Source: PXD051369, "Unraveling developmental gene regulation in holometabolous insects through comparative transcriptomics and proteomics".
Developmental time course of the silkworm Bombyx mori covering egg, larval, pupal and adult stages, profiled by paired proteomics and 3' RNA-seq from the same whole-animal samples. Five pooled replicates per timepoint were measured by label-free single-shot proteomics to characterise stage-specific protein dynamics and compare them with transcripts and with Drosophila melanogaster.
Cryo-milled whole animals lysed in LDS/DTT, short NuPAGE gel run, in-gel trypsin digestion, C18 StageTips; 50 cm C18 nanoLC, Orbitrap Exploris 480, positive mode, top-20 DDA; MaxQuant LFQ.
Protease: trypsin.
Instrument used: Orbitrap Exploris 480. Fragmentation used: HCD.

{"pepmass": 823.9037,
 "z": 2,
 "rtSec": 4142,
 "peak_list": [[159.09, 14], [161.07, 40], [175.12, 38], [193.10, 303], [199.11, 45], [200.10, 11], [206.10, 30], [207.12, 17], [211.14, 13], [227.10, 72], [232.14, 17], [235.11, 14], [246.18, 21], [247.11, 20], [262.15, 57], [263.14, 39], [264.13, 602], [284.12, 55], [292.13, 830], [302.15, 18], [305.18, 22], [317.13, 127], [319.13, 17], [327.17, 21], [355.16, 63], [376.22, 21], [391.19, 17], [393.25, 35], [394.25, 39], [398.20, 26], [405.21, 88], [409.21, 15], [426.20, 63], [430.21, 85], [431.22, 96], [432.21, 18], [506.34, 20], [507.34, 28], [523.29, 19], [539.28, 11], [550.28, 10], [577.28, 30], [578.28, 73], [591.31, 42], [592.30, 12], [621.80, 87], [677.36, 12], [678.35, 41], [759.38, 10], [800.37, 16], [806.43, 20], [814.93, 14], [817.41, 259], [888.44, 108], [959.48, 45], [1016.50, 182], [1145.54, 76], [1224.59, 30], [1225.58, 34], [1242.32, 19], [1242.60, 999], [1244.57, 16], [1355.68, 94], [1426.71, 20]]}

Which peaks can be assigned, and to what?
175.12 [y1 +R] | 262.15 [y2 +S] | 391.19 [y3 +E] | 591.31 [y5 +TV] | 817.41 [y7 +PE] | 409.21 [y7(2+)] | 888.44 [y8 +A] | 959.48 [y9 +A] | 1016.50 [y10 +G] | 1145.54 [y11 +E] | 1242.60 [y12 +P] | 621.80 [y12(2+)] | 1355.68 [y13 +L] | 678.35 [y13(2+)] | 1426.71 [y14 +A] | 292.13 [b2 +[Carbamidomethyl]-YA] | 405.21 [b3 +L] | 800.37 [y7-17] | 1224.59 [y12-18] | 1225.58 [y12-17] | 193.10 [a1] | 264.13 [a2] | 199.11 [internal PE-28] | 200.10 [internal GAA] | 211.14 [internal LP] | 227.10 [internal PE] | 284.12 [internal PEG] | 355.16 [internal PEGA] | 426.20 [internal PEGAA]

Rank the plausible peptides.
[Carbamidomethyl]-YALPEGAAPETVESR, 85%

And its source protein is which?
Heat shock protein 22.6 (Hsp22.6, B9VTS8), residues 118 to 132; it is shared, with other genes numbering 3.